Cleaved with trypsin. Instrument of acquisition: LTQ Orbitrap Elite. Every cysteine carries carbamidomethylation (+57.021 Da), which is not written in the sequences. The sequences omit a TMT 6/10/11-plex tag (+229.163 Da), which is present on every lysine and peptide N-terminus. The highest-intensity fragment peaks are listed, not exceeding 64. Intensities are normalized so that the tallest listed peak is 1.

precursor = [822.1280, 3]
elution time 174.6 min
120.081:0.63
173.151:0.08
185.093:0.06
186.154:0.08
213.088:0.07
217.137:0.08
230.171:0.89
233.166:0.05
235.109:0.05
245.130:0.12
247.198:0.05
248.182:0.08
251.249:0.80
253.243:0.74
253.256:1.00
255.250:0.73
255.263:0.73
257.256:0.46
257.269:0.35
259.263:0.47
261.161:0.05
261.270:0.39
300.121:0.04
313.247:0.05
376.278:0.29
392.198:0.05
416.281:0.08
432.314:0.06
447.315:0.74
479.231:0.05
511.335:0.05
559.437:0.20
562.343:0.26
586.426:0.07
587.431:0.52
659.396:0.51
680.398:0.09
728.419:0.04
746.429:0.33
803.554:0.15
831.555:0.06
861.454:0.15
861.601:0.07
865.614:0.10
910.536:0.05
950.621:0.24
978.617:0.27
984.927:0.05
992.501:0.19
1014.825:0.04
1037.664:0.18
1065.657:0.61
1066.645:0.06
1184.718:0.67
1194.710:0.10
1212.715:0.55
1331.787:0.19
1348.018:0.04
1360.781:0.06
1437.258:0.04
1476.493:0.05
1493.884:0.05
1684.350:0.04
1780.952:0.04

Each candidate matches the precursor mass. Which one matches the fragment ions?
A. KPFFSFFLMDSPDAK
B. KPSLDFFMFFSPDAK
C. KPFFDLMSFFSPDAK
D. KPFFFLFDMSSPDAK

A. How many b and y ions does each candidate match? 14 for A, 6 for B, 9 for C and 9 for D.

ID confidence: high, 99%
Explained peaks:
- 376.278: y1
- 447.315: y2
- 562.343: y3
- 659.396: y4
- 746.429: y5
- 861.454: y6
- 992.501: y7
- 587.431: b1
- 831.555: b3
- 416.281: b3^2
- 978.617: b4
- 1065.657: b5
- 1212.715: b6
- 680.398: b7^2
- 728.419: y5-H2O
- 1194.710: b6-H2O
- 559.437: a1
- 803.554: a3
- 1037.664: a5
- 300.121: internal DSP
- 392.198: internal PFF
- 479.231: internal PFFS
- 120.081: F immonium
- 230.171: tag ion